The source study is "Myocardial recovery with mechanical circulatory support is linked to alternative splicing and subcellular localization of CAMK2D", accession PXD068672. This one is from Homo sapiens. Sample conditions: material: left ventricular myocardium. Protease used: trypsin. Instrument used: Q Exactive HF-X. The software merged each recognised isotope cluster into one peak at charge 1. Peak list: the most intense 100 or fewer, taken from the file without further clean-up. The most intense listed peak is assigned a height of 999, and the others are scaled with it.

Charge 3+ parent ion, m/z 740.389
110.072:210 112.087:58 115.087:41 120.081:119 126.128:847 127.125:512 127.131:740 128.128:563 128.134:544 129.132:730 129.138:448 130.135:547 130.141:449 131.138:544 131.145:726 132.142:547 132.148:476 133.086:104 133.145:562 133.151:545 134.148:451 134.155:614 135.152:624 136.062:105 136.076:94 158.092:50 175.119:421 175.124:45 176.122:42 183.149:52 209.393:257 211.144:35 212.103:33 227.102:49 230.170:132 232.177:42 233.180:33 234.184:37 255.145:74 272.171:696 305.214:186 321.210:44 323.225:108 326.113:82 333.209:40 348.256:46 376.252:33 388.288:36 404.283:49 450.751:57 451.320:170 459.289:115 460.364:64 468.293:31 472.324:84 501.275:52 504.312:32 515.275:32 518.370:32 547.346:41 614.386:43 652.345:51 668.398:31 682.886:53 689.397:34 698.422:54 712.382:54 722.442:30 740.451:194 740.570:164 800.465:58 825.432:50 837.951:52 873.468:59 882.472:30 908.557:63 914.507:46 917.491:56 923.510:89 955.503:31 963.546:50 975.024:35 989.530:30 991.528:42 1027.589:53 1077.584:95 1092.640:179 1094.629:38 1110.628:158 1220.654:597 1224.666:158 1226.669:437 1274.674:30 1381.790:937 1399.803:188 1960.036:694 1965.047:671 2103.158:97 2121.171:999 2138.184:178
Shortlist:
1. (tmtpro)-AAGGNS(ph)REPSPLPELALR [0.90]
Elemental formula: C86[13C]7H157N26[15N]2O32P; Monoisotopic mass: 2218.1432 Da; Intensity explained: 57%; Protein: T-box transcription factor TBX2 (TBX2, Q13207); Protein positions: 648-665; Taxon: Homo sapiens; Neutral mass: 2218.145 Da
Explained peaks: 126.13 reporter ion, 127.13 reporter ion, 129.13 reporter ion, 131.15 reporter ion, 135.15 reporter ion, 134.16 reporter ion, 128.13 reporter ion, 133.15 reporter ion, 130.14 reporter ion, 132.14 reporter ion, 133.15 reporter ion, 128.13 reporter ion, 131.14 reporter ion, 127.13 reporter ion, 132.15 reporter ion, 134.15 reporter ion, 130.14 reporter ion, 129.14 reporter ion, 175.12 y1, 305.21 whole tag, 1092.64 y10, 472.32 y4, 908.56 y8, 873.47 y17-H3PO4^2, 112.09 immonium R-NH3, 450.75 b7-H3PO4^2, 917.49 b16-H3PO4^2, 698.42 y6, 712.38 b12-H3PO4^2, 837.95 y16-H3PO4^2, 825.43 b14-H3PO4^2, 158.09 y1-NH3, 348.26 a1, 176.12 y1 iso1, 689.40 y12^2, 376.25 b1, 515.28 b8-H3PO4^2, 504.31 b3